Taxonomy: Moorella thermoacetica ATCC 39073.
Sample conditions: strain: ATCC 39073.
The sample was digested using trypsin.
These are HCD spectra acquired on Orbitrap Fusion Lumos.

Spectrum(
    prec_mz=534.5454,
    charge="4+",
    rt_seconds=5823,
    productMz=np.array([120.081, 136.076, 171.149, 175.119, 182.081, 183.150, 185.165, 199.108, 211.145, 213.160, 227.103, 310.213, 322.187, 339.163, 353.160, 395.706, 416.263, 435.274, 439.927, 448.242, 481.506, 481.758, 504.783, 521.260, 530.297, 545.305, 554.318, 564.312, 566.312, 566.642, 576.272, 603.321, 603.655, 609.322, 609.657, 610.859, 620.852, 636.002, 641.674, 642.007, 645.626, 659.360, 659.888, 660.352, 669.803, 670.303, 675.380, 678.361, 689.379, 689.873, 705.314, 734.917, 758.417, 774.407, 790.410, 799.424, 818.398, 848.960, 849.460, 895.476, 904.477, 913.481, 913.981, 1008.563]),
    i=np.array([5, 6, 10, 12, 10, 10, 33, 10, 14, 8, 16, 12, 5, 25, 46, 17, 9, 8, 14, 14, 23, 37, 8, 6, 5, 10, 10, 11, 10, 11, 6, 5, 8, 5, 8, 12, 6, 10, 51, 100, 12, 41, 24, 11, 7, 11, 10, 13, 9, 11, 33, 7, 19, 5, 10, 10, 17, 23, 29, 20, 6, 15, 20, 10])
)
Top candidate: VLPEVEIPLVIHVNELQR + a calcium ion in place of two protons (+37.947 Da) (site open)
Confidence in the match: 0.90
Observed mass: 2134.152 Da
Fragment matches: 175.119 y1, 185.165 a2, 213.160 b2, 310.213 b3, 416.263 y3, 439.927 y11+++, 448.242 y7++, 481.506 y16++++, 481.758 y16++++ isotope, 504.783 y8++, 545.305 y4, 554.318 y9++, 566.312 y14+++, 566.642 y14+++ isotope, 609.322 y15+++, 609.657 y15+++ isotope, 610.859 y10++, 641.674 y16+++, 642.007 y16+++ isotope, 689.379 b12++, 705.314 b6, 758.417 y6, 790.410 a7, 799.424 y13++, 818.398 b7, 848.960 y14++, 849.460 y14++ isotope, 895.476 y7, 904.477 y15-H2O++, 913.481 y15++, 913.981 y15++ isotope, 1008.563 y8